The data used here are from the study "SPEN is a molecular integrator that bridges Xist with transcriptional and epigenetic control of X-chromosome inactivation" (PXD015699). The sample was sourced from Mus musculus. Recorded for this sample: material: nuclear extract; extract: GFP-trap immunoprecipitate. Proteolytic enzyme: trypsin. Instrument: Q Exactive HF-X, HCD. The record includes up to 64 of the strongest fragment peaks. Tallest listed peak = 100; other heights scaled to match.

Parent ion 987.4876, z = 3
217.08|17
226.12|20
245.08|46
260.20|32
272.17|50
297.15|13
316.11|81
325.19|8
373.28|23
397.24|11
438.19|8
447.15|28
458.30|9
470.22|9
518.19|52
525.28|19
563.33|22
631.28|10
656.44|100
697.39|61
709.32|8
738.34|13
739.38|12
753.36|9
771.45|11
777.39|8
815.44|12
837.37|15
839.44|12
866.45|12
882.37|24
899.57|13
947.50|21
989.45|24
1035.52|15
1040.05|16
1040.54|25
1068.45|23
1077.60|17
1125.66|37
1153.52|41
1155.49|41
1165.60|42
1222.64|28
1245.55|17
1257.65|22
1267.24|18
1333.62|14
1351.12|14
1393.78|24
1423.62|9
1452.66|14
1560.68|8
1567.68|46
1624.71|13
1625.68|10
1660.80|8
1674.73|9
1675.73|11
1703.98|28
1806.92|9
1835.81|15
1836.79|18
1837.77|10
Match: DEAMAIGGHWSPSLDGPNPEKDPSVLIK
Assignment confidence: 0.99
Could also be: none found
Theoretical neutral mass: 2959.4386 Da; Explained intensity: 60%; Backbone bonds with an ion: 17 of 27; Protein: Cell division cycle and apoptosis regulator protein 1 (Ccar1, Q8CH18); Residues: 492-519; Protein's organism: Mus musculus; Observed mass: 2959.441 Da
Assignments: 260.20 y2; 373.28 y3; 656.44 y6; 771.45 y7; 899.57 y8; 1125.66 y10; 563.33 y10^2; 1393.78 y13; 697.39 y13^2; 1040.05 y19^2; 1165.60 y22^2; 1257.65 y24^2; 245.08 b2; 316.11 b3; 447.15 b4; 518.19 b5; 631.28 b6; 882.37 b9; 1068.45 b10; 1155.49 b11; 1452.66 b14; 1567.68 b15; 1624.71 b16; 1835.81 b18; 1351.12 b26^2; 217.08 a2; 397.24 internal-PSVL; 438.19 internal-GGHW; 470.22 internal-PEKD